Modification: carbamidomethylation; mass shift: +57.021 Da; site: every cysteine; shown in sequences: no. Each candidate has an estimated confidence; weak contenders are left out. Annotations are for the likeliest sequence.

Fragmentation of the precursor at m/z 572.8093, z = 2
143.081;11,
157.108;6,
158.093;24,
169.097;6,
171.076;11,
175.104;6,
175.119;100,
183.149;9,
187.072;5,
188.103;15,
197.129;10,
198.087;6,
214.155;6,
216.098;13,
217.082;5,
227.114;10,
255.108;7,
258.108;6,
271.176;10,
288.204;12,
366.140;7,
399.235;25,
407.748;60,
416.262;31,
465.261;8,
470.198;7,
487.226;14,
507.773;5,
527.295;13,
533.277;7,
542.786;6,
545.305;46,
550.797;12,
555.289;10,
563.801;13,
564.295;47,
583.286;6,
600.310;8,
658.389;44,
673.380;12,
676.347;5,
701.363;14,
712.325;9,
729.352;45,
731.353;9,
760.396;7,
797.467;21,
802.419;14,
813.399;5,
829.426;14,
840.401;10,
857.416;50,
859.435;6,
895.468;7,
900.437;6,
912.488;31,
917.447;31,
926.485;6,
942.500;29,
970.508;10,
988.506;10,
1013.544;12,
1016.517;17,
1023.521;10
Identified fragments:
157.11 y1-H2O
158.09 y1-NH3
175.12 y1
188.10 a2
198.09 b2-H2O
216.10 b2
217.08 internal TD
258.11 internal EQ
271.18 y2-NH3
288.20 y2
399.24 y3-NH3
407.75 y6++
416.26 y3
465.26 y7++
470.20 b4-NH3
487.23 b4
527.30 y4-H2O
545.31 y4
563.80 parent-H2O++
564.30 parent-NH3++
583.29 b5-NH3
600.31 b5
658.39 y5
701.36 a6
712.33 b6-NH3
729.35 b6
797.47 y6-NH3
857.42 b7
912.49 y7-NH3
1013.54 y8-NH3
Peptide: NTDRLEQIR - confident, 99%
Modified residues: none; Monoisotopic mass: 1143.5996 Da; Matched intensity: 67%; Cleavages seen: 7 of 8; Observed mass: 1143.604 Da; Order not shown by the fragments: N1-T2

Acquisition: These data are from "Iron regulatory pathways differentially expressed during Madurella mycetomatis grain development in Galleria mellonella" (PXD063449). organism=Madurella mycetomatis. Conditions of this sample: strain: MM55; material: mycelia; treatment: iron limitation; time: 7 days; medium: iron-deplete yeast nitrogen base with glucose and glutamine, pH 6.5; extract: SDS lysate, FASP tryptic digest. The digest was prepared with trypsin. Fragment spectra were generated by HCD and measured on Q Exactive.